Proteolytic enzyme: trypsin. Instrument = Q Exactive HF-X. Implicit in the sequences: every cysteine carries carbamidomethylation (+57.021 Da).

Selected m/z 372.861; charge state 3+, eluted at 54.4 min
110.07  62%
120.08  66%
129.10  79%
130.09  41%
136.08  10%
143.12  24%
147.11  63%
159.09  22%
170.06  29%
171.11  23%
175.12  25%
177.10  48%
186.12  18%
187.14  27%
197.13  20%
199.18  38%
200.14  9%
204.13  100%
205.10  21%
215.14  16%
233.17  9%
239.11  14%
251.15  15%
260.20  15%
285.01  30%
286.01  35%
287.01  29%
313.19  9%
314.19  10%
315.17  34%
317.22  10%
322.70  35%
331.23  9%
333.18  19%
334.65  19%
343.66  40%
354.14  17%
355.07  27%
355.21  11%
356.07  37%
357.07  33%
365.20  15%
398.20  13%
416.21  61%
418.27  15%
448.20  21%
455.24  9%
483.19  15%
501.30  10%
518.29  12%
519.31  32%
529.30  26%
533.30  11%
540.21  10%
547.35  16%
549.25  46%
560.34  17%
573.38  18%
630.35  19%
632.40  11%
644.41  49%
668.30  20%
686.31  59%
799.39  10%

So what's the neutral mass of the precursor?
M = (m/z − 1.00728) × 3 = 1115.561 Da.

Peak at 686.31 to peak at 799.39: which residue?
Difference 113.08, in line with leucine or isoleucine (L/I) (residue mass 113.08).

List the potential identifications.
IGFIHTDEGK - 0.99

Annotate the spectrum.
110.07 immonium H
120.08 immonium F
129.10 y1-18
130.09 y1-17
143.12 a2
147.11 y1
171.11 b2
186.12 y2-18
204.13 y2
315.17 y3-18
333.18 y3
334.65 y6-18^2+
343.66 y6^2+
354.14 int. HTD
448.20 y4
455.24 int. GFIH
483.19 int. HTDE
549.25 y5
668.30 y6-18
686.31 y6
799.39 y7

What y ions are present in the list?
y1, y2, y3, y4, y5, y6 and y7.

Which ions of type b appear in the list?
b2.